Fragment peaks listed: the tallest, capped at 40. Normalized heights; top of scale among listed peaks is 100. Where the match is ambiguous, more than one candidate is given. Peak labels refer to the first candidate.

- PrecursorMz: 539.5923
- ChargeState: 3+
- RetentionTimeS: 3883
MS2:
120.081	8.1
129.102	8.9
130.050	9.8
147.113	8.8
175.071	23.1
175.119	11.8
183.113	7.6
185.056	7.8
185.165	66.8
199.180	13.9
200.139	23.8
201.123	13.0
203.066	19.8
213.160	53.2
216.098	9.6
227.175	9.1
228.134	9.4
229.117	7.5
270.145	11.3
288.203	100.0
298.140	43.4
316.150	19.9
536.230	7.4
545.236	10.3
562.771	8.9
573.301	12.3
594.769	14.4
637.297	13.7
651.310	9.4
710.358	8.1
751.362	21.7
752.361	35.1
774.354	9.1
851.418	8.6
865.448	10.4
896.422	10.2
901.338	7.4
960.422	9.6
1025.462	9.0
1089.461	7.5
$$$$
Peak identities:
mz,ion
175.119,y1
288.203,y2
637.297,y5
774.354,y6
960.422,y8
1089.461,y9
545.236,y9++
594.769,y10++
651.310,y11++
751.362,y13++
203.066,b2
316.150,b3
573.301,y5-CH4SO
710.358,y6-CH4SO
896.422,y8-CH4SO
1025.462,y9-CH4SO
536.230,y9-H2O++
562.771,y10-CH4SO++
185.056,b2-H2O
298.140,b3-H2O
175.071,a2
183.113,internal SL-H2O
185.165,internal LV-CO
199.180,internal LL-CO
201.123,internal SL
213.160,internal LV
227.175,internal LL
229.117,internal VE
Sequence: DSLLVEGEHSM[Oxidation]DLR
Confidence: high
Modifications: oxidation on M11 | Theoretical neutral mass: 1615.7512 Da | Precursor error: +2.4 ppm | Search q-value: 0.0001 | From protein: Profilin (PFN1, A0A674GL26) | Observed mass: 1615.755 Da | Order not fixed by the main ion series: G7-E8, S10-D12

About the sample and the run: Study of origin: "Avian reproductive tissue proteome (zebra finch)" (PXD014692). Sample species: Taeniopygia guttata. Experimental condition: run type: fraction series; extract: RIPA buffer protein extract, SDS-PAGE in-gel tryptic digest. Digestion: trypsin. Mass spectrometer: Q Exactive. Fragmentation method: HCD.